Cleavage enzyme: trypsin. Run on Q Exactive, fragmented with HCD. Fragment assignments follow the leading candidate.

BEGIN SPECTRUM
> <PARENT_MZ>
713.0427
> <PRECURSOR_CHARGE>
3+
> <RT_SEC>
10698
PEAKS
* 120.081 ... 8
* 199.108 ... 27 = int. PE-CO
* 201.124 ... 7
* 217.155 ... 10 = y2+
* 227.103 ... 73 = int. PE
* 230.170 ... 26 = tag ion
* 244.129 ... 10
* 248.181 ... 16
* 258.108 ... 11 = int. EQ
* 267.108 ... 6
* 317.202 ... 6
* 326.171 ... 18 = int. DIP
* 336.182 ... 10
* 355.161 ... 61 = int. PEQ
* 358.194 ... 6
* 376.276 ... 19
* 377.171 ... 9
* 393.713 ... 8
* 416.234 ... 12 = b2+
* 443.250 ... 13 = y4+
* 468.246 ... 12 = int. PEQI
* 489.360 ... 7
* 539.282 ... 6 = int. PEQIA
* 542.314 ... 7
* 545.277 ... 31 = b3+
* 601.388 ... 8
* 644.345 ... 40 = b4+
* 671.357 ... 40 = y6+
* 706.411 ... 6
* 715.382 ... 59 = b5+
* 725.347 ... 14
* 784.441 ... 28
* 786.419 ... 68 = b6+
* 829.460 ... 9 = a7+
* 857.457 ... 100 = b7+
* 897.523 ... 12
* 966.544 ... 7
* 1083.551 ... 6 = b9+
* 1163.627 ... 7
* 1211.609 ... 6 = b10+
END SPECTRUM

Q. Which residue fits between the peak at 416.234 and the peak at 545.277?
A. The step is 129.043; glutamate (E) has residue mass 129.043 and matches it.

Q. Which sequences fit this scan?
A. (tmt)-ADEVAAAPEQIAADIPEVV
Conf.: 0.99

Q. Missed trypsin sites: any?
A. Count: 0.

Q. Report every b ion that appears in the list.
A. b2, b3, b4, b5, b6, b7, b9 and b10.